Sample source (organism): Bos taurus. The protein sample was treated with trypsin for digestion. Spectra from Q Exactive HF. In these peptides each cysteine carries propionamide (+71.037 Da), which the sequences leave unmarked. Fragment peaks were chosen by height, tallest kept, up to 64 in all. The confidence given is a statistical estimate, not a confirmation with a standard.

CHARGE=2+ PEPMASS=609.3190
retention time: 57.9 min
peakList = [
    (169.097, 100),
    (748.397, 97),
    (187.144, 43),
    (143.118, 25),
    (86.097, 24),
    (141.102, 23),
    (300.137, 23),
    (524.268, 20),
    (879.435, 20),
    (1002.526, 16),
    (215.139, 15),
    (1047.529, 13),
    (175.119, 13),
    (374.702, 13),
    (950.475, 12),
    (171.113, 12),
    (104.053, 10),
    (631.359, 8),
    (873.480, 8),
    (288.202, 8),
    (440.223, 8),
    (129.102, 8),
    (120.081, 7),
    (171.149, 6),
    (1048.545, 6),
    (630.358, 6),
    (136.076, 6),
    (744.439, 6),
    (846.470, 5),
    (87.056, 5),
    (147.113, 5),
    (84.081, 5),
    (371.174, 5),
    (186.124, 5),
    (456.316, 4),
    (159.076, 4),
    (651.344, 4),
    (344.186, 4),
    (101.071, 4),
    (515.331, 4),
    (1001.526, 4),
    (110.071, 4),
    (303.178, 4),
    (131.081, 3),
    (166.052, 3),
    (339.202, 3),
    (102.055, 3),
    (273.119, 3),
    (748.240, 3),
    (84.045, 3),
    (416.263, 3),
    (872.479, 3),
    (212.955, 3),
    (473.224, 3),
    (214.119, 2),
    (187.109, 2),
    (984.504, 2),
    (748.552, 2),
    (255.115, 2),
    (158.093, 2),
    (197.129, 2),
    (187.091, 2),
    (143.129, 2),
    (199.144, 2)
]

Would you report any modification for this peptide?
The answer is no.

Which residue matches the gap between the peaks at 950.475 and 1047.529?
It works out to 97.054, which fits proline (P) (residue mass 97.053).

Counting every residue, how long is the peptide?
Number of residues: 11.

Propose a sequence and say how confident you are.
1. AVPAMPAYELR	0.99

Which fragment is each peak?
175.119: y1
288.202: y2
651.344: y5
748.397: y6
374.702: y6^2
879.435: y7
440.223: y7^2
950.475: y8
1047.529: y9
524.268: y9^2
171.113: b2
339.202: b4
158.093: y1-NH3
143.118: a2
141.102: internal PA-CO
169.097: internal PA
197.129: internal VP
300.137: internal PAM
371.174: internal AMPA
84.045: imm(E-H2O)
86.097: imm(L/I)
102.055: imm(E)
104.053: imm(M)
136.076: imm(Y)

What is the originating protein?
Malonyl-CoA decarboxylase, mitochondrial (MLYCD, A5PJC5), residues 52 to 62.

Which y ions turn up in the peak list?
y1, y2, y5, y6, y7, y8 and y9.